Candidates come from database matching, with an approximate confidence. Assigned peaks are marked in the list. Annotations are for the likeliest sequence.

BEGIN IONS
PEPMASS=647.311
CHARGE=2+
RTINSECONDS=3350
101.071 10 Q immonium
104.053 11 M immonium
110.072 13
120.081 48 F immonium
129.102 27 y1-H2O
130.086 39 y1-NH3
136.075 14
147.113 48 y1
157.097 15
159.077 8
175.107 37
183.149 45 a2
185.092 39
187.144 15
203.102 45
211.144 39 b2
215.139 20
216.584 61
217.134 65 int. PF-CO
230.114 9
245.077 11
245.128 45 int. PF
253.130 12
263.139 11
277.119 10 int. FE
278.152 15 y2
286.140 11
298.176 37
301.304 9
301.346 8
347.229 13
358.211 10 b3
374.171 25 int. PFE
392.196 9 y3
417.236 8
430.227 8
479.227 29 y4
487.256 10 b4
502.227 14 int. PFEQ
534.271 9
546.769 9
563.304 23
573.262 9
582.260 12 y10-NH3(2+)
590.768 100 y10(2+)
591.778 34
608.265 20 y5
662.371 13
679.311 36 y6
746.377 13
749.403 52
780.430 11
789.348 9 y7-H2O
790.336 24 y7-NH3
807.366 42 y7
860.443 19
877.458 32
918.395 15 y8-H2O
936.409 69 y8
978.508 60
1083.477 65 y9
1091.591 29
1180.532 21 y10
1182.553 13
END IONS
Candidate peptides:
1) LPFEQAESNMK	99%
Calculated monoisotopic mass: 1292.6071 Da | Share of listed intensity explained: 55% | Bond coverage: 10 of 10 | From protein: Vacuolar protein sorting-associated protein 11 homolog (Vps11, Q91W86) | Protein positions: 536-546 | Residues the ladder does not order: none
Looks chimeric with: TTLTQSVSESLK/2 at m/z 647.35, with 203.10 [b2], 347.23 [y3], 417.24 [b4], 563.30 [y5], 662.37 [y6], 749.40 [y7], 877.46 [y8], 978.51 [y9], 1091.59 [y10]

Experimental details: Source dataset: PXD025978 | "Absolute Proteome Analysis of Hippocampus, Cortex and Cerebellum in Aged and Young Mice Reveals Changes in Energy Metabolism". Sample species: Mus musculus. Brain regions lysed in SDS; MED FASP digestion with LysC then trypsin without cysteine alkylation; LC-MS/MS on Q Exactive HF; MaxQuant analysis with total protein approach quantification. The sample: strain: C57BL/10J; extract: SDS lysate, MED FASP LysC and trypsin digest. Proteolytic enzyme: trypsin. Spectra were acquired by HCD fragmentation; the instrument was Q Exactive HF.